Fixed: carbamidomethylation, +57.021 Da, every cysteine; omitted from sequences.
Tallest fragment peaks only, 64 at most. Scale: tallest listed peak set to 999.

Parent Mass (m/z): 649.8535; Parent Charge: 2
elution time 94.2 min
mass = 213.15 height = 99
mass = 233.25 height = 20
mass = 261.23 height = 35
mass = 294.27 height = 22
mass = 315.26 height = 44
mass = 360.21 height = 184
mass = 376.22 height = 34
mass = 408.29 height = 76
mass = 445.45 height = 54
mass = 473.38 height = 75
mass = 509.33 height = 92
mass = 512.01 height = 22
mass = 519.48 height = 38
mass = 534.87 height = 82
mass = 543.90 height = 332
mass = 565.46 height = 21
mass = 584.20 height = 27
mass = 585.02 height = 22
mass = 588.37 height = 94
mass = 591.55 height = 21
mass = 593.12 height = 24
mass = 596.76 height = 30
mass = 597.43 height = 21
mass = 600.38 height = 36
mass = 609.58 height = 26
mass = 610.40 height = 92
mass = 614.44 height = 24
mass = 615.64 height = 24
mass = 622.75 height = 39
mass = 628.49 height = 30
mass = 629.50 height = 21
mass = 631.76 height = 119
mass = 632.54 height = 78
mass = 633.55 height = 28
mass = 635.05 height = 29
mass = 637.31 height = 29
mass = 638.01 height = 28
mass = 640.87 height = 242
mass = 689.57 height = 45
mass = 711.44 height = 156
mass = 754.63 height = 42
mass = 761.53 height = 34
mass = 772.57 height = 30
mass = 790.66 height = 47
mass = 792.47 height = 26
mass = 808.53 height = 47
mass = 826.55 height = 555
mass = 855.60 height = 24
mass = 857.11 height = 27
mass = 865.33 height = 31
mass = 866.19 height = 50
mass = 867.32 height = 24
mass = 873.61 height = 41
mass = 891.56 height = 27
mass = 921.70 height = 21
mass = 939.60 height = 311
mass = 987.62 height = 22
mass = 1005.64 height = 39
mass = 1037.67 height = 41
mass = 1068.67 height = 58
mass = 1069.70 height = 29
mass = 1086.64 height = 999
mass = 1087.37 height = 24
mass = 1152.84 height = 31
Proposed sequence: VIFLDTTTNFK
Confidence: secure, 99%
Precursor error: +0.5 ppm | Backbone bonds with an ion: 9 of 10 | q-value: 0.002 | Protein match: Large ribosomal subunit protein bL31B (rpmE2, A6QIW4) | Residues: 12-22 | Species: Staphylococcus aureus | Observed mass: 1297.692 Da | Termini: one end was not made by the enzyme
Peak annotations: 213.15 -> b2, 294.27 -> y2, 360.21 -> b3, 408.29 -> y3, 445.45 -> a4, 473.38 -> b4, 509.33 -> y4, 534.87 -> y9-H2O++, 543.90 -> y9++, 588.37 -> b5, 600.38 -> y10++, 610.40 -> y5, 640.87 -> p-H2O++, 689.57 -> b6, 711.44 -> y6, 772.57 -> b7-H2O, 808.53 -> y7-H2O, 826.55 -> y7, 873.61 -> b8-H2O, 891.56 -> b8, 939.60 -> y8, 987.62 -> b9-H2O, 1005.64 -> b9, 1068.67 -> y9-H2O, 1069.70 -> y9-H2O 13C, 1086.64 -> y9

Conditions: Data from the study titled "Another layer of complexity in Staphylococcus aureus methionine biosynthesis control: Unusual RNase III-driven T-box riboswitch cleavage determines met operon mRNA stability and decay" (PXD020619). Organism of origin: Staphylococcus aureus subsp. aureus str. Newman. Cleaved with trypsin. How were the ions fragmented? By CID. Fragment masses are of low resolution, good to about 0.5 m/z.